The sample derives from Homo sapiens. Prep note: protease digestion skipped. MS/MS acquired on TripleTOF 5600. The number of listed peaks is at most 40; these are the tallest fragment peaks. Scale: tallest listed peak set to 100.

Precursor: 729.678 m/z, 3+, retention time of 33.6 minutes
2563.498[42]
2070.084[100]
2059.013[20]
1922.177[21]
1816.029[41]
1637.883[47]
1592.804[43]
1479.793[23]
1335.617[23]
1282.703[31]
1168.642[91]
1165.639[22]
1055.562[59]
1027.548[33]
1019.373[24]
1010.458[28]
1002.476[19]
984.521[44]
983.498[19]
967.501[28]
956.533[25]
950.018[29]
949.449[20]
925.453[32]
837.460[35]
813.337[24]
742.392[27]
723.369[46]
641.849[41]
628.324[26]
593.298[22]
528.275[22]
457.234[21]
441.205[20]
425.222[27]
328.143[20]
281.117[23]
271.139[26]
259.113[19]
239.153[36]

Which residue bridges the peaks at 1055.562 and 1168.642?
The gap equals 113.080 and corresponds to leucine or isoleucine (L/I), which has a residue mass of 113.084.

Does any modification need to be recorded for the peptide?
Yes, it has oxidation on M13.

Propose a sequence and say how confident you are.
{"FPNRLNLEAINYM(+15.99)AADGDF": "99%"}

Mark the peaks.
b_10 1168.642; b_9 1055.562; b_12^2 723.369; b_8 984.521; b_13 1592.804; b_11^2 641.849; b_7-H2O 837.460; b_16^2 925.453; b_11 1282.703; b_8-NH3 967.501; b_6 742.392; a_8 956.533; y_9 1019.373; y_2 281.117; b_9^2 528.275; b_18-H2O^2 1002.476

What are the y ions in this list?
y2 and y9.

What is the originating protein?
Galectin-1 (LGALS1, P09382), residues 109 to 127.

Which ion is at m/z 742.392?
The ion b_6 accounts for m/z 742.392: the first 6 residues (FPNRLN), charge 1+.